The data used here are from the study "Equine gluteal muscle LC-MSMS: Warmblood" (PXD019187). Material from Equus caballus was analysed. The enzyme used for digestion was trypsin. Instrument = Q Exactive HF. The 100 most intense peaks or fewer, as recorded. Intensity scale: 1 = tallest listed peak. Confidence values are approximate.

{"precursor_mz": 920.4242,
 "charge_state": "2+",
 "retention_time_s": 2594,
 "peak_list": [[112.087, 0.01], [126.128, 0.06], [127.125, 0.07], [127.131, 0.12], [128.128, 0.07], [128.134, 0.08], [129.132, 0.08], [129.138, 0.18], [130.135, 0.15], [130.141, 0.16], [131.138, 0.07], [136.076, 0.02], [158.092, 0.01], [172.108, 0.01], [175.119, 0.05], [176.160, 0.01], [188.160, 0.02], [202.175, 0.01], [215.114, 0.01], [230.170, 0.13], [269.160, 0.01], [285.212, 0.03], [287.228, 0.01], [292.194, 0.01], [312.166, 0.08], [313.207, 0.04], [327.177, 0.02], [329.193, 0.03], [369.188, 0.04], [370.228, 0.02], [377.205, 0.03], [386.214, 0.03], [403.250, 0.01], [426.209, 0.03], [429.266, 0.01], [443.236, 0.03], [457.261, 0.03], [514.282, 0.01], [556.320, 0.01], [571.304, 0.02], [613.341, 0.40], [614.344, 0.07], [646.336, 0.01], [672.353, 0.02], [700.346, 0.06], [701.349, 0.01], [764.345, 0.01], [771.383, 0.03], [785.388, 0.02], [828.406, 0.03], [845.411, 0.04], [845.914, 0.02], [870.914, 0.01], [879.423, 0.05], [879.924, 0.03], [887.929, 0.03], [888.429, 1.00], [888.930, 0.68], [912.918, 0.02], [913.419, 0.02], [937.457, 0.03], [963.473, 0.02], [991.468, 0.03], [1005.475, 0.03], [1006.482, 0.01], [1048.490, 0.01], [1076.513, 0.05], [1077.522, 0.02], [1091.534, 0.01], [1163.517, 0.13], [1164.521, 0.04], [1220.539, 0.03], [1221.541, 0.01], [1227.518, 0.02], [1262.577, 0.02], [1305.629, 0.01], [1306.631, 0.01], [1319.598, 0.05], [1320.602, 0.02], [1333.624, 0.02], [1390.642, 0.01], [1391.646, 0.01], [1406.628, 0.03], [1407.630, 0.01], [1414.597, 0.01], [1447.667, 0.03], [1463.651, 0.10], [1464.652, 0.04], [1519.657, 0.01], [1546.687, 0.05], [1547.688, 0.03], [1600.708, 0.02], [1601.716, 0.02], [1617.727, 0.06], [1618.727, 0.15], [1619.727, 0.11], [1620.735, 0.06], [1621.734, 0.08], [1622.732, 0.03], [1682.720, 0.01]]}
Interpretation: (tmt)-M(ox)GSGGEAGYGDGLGGPGR (prob. 99%)
Modified residues: a TMT 6/10/11-plex tag on the N-terminus and oxidation on M1
Precursor mass error: -4.4 ppm
Share of listed intensity explained: 80%
Bond coverage: 13 of 17
Precursor neutral mass: 1838.834 Da
Order not fixed by the main ion series: G5-E6, G8-Y9, G10-D11, P16-G17
Ions assigned:
- 112.087: immonium R-NH3
- 126.128: reporter ion
- 127.125: reporter ion
- 127.131: reporter ion
- 128.128: reporter ion
- 128.134: reporter ion
- 129.132: reporter ion
- 129.138: reporter ion
- 130.135: reporter ion
- 130.141: reporter ion
- 131.138: reporter ion
- 136.076: immonium Y
- 158.092: y1-NH3
- 175.119: y1
- 215.114: y2-NH3
- 230.170: cleaved tag
- 312.166: y3-NH3
- 329.193: y3
- 369.188: y4-NH3
- 370.228: b2-CH4SO
- 377.205: b1
- 386.214: y4
- 426.209: y5-NH3
- 443.236: y5
- 457.261: b3-CH4SO
- 514.282: b4-CH4SO
- 556.320: y6
- 571.304: b5-CH4SO
- 613.341: y7
- 614.344: y7 isotope
- 700.346: b6-CH4SO
- 701.349: b6-CH4SO isotope
- 764.345: b6
- 771.383: b7-CH4SO
- 785.388: y9
- 828.406: b8-CH4SO
- 888.429: prec-CH4SO 2+
- 888.930: prec-CH4SO 2+ isotope
- 991.468: b9-CH4SO
- 1005.475: y11
- 1006.482: y11 isotope
- 1048.490: b10-CH4SO
- 1076.513: y12
- 1077.522: y12 isotope
- 1163.517: b11-CH4SO
- 1164.521: b11-CH4SO isotope
- 1220.539: b12-CH4SO
- 1221.541: b12-CH4SO isotope
- 1227.518: b11
- 1262.577: y14
- 1319.598: y15
- 1320.602: y15 isotope
- 1333.624: b13-CH4SO
- 1390.642: b14-CH4SO
- 1391.646: b14-CH4SO isotope
- 1406.628: y16
- 1407.630: y16 isotope
- 1447.667: b15-CH4SO
- 1463.651: y17
- 1464.652: y17 isotope